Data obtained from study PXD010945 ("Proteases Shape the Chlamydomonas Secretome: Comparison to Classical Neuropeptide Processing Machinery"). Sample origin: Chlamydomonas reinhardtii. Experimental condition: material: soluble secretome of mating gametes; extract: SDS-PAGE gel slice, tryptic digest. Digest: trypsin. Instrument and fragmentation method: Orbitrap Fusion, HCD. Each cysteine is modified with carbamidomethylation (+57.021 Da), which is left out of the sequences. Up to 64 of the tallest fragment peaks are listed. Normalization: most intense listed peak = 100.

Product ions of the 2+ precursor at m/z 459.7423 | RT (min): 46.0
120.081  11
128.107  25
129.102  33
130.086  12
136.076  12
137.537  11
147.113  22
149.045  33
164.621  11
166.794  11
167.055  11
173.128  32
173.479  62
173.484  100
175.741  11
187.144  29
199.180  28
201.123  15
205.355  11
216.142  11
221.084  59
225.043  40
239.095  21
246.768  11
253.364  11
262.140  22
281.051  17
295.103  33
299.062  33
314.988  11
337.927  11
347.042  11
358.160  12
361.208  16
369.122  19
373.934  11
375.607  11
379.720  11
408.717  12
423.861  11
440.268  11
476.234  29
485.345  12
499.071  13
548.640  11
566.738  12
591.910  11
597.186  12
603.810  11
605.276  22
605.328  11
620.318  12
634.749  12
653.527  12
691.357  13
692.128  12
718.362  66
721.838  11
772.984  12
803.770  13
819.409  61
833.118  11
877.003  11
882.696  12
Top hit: VTLEDVDK [almost certain, 99%]
Theoretical neutral mass: 917.4706 Da
Precursor mass error: -0.6 ppm
Matched intensity: 27%
Cleavages seen: 7 of 7
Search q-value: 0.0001
Neutral mass: 917.470 Da
Fragment ions:
120.081  11 "none"
128.107  25 "none"
129.102  33 "y1-H2O"
130.086  12 "y1-NH3"
136.076  12 "none"
137.537  11 "none"
147.113  22 "y1"
149.045  33 "none"
164.621  11 "none"
166.794  11 "none"
167.055  11 "none"
173.128  32 "a2"
173.479  62 "none"
173.484  100 "none"
175.741  11 "none"
187.144  29 "none"
199.180  28 "none"
201.123  15 "b2"
205.355  11 "none"
216.142  11 "none"
221.084  59 "none"
225.043  40 "none"
239.095  21 "none"
246.768  11 "none"
253.364  11 "none"
262.140  22 "y2"
281.051  17 "none"
295.103  33 "none"
299.062  33 "none"
314.988  11 "none"
337.927  11 "none"
347.042  11 "none"
358.160  12 "internal LED"
361.208  16 "y3"
369.122  19 "none"
373.934  11 "none"
375.607  11 "none"
379.720  11 "none"
408.717  12 "none"
423.861  11 "none"
440.268  11 "none"
476.234  29 "y4"
485.345  12 "none"
499.071  13 "none"
548.640  11 "none"
566.738  12 "none"
591.910  11 "none"
597.186  12 "none"
603.810  11 "none"
605.276  22 "y5"
605.328  11 "none"
620.318  12 "none"
634.749  12 "none"
653.527  12 "none"
691.357  13 "none"
692.128  12 "none"
718.362  66 "y6"
721.838  11 "none"
772.984  12 "none"
803.770  13 "none"
819.409  61 "y7"
833.118  11 "none"
877.003  11 "none"
882.696  12 "none"